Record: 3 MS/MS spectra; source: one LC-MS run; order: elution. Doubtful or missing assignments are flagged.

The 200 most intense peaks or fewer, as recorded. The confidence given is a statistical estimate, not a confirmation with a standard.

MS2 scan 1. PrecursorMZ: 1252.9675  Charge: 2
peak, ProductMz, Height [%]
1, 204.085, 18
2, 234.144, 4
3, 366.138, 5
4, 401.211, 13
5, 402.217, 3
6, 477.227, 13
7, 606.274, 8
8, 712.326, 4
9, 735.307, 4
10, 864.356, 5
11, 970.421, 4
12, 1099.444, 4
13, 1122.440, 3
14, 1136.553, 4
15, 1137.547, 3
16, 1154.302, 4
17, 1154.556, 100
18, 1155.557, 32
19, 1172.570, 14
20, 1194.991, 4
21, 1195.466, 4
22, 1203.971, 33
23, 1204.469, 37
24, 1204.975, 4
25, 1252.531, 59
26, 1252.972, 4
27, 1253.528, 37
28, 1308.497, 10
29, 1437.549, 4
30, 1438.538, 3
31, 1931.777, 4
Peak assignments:
* 234.144 = y2 +SK
* 477.227 = y5 +GGE
* 606.274 = y6 +E
* 735.307 = y7 +E
* 864.356 = y8 +E
* 1122.440 = y10 +EE
* 1308.497 = y12 +GE
* 1437.549 = y13 +E
* 712.326 = b7-H3PO4
* 970.421 = b9-H3PO4
* 1099.444 = b10-H3PO4
* 1203.971 = p-H3PO4(2+)
* 1252.972 = p(2+)
* 1204.469 = p-H3PO4(2+)+i
* 1204.975 = p-H3PO4(2+)+2i
Interpretation: KAEQGS(ph)EEEEGEEEEEEGGESK
Est. probability: 90%
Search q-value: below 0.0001

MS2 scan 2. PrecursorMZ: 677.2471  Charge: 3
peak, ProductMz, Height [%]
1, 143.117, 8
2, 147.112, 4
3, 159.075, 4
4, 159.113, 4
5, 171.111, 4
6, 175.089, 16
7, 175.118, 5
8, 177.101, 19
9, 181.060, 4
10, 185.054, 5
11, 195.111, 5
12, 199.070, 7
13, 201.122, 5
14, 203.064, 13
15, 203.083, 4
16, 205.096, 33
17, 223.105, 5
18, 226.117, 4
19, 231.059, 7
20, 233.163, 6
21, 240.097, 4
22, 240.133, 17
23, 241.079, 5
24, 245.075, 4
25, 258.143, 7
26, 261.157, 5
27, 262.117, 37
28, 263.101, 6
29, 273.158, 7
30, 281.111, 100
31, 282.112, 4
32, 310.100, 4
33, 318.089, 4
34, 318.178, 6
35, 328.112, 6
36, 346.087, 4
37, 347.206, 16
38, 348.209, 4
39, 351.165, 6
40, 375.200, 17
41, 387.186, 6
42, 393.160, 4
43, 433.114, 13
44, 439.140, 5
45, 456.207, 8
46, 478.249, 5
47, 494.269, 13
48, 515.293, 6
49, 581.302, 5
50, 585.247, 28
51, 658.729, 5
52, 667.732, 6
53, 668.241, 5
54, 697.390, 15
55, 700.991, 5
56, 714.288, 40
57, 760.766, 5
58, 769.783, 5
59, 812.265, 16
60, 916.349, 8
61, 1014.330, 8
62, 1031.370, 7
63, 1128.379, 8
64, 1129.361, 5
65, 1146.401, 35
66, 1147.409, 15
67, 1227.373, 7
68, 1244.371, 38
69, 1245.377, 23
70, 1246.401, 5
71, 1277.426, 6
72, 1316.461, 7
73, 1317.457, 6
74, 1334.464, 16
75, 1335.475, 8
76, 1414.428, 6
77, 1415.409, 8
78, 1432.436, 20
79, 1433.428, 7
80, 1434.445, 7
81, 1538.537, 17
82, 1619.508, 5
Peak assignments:
* 281.111 = y2 +FD
* 258.143 = b2 +KE
* 387.186 = b3 +E
* 812.265 = b6 +S(ph)EE
* 1014.330 = b8 +SD
* 1129.361 = b9 +D
* 1244.371 = b10 +D
* 1432.436 = b12 +MG
* 263.101 = y2-H2O
* 240.133 = b2-H2O
* 456.207 = b4-H3PO4
* 585.247 = b5-H3PO4
* 714.288 = b6-H3PO4
* 916.349 = b8-H3PO4
* 1031.370 = b9-H3PO4
* 1146.401 = b10-H3PO4
* 1277.426 = b11-H3PO4
* 1334.464 = b12-H3PO4
* 1414.428 = b12-H2O
* 1415.409 = b12-NH3
* 667.732 = b12-H3PO4(2+)
* 1538.537 = b14-H3PO4
* 1619.508 = b14-NH3
* 769.783 = b14-H3PO4(2+)
* 143.117 = internal GL-CO
* 171.111 = internal GL
* 177.101 = internal GF-CO
* 185.054 = internal SD-H2O
* 203.064 = internal SD
* 205.096 = internal GF
* 231.059 = internal DD
* 233.163 = internal LF-CO
* 261.157 = internal LF
* 262.117 = internal GFG
* 318.089 = internal SDD
* 318.178 = internal FGL
* 346.087 = internal DDD
* 375.200 = internal GFGL
* 433.114 = internal SDDD
* 282.112 = y2+i
* 1147.409 = b10-H3PO4+i
* 1245.377 = b10+i
* 1335.475 = b12-H3PO4+i
* 1433.428 = b12+i
Interpretation: KEES(ph)EESDDDMGFGLFD
Est. probability: 99%
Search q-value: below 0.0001

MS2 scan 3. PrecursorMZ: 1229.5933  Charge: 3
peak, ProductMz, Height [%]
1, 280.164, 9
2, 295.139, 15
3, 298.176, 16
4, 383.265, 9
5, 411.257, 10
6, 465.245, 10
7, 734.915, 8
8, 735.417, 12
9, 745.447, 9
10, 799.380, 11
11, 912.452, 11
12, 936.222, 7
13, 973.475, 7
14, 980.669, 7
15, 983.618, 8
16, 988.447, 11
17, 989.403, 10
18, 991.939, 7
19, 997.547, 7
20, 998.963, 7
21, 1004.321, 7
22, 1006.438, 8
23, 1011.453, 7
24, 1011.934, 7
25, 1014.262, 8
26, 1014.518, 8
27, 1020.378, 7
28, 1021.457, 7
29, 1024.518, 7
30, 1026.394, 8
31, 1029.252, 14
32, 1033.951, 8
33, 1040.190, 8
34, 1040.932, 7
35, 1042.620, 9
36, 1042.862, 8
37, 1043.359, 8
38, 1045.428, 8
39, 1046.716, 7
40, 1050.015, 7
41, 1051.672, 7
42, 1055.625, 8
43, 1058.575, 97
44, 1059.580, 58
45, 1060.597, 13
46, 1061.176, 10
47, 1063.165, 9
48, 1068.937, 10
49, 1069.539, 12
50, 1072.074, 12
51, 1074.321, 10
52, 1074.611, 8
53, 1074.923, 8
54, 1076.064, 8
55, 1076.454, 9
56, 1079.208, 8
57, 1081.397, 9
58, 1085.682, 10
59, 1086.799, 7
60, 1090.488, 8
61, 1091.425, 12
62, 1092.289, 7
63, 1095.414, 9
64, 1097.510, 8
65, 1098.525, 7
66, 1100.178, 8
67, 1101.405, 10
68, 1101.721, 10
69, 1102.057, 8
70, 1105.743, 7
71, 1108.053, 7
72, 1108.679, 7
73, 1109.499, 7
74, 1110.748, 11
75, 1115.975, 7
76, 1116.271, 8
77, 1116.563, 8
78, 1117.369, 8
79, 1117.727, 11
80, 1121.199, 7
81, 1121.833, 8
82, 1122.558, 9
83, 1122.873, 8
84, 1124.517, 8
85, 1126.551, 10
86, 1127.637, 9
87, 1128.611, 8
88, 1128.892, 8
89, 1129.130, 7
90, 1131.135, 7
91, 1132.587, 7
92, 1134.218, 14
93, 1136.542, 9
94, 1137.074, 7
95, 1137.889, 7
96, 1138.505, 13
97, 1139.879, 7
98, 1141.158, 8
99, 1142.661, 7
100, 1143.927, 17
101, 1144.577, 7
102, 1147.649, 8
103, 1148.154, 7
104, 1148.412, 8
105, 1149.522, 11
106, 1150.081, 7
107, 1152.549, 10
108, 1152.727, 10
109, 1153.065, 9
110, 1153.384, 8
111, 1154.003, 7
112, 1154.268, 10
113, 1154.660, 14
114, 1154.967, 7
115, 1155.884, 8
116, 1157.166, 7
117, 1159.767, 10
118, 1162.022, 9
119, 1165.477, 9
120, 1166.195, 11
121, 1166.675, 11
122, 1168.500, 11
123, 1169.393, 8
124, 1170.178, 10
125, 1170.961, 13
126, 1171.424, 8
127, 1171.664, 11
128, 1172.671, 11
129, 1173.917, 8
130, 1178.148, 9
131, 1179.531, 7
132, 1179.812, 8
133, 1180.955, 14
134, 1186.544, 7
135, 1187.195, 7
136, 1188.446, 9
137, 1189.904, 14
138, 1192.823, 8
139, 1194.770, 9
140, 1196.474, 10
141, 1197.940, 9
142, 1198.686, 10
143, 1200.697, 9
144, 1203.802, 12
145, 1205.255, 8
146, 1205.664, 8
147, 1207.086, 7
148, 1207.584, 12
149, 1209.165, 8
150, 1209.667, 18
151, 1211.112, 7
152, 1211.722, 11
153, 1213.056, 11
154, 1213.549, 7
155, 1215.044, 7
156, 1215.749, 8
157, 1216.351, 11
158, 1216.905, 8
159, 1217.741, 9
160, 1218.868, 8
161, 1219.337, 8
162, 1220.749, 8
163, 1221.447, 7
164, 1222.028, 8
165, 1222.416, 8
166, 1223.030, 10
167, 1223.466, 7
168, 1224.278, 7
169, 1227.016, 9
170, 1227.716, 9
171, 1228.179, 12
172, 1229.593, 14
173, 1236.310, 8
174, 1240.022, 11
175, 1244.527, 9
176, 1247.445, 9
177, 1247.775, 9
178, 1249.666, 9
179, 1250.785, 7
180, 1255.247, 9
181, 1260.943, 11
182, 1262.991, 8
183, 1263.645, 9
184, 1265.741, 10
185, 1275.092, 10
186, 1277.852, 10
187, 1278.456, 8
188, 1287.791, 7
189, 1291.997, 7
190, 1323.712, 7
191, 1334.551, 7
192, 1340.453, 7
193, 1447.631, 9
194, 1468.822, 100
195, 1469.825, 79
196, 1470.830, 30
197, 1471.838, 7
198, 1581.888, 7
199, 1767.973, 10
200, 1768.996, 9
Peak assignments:
* 745.447 = y6
* 1058.575 = y9 +PTD
* 1171.664 = y10 +I
* 1468.822 = y13 +PSL
* 734.915 = y13(2+)
* 1767.973 = y16 +GEI
* 295.139 = b3-H3PO4
* 465.245 = b5-H3PO4
* 988.447 = b10-H3PO4
* 1334.551 = b14-H3PO4
* 1447.631 = b15-H3PO4
* 1229.593 = p(3+)
* 280.164 = internal IPS-H2O
* 298.176 = internal IPS
* 735.417 = y13(2+)+i
* 1059.580 = y9+i
* 1172.671 = y10+i
* 1469.825 = y13+i
* 1470.830 = y13+2i
* 1471.838 = y13+3i
Interpretation: S(ph)PQGLSDTGYSSDGISSSLGEIPSLIPTDEKDILK
Est. probability: 80%

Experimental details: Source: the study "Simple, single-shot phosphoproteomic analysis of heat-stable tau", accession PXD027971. The study covers Macaca mulatta and Rattus norvegicus. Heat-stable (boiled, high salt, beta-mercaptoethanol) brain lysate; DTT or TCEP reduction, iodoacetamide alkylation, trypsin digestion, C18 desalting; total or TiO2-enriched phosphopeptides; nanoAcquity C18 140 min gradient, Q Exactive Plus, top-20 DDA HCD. Conditions of this sample: material: dorsolateral prefrontal cortex; time: 19.5 years of age; age group: aged, low tau phosphorylation; extract: heat-stable fraction, TiO2 phosphopeptide enrichment. Enzyme used for proteolysis: trypsin.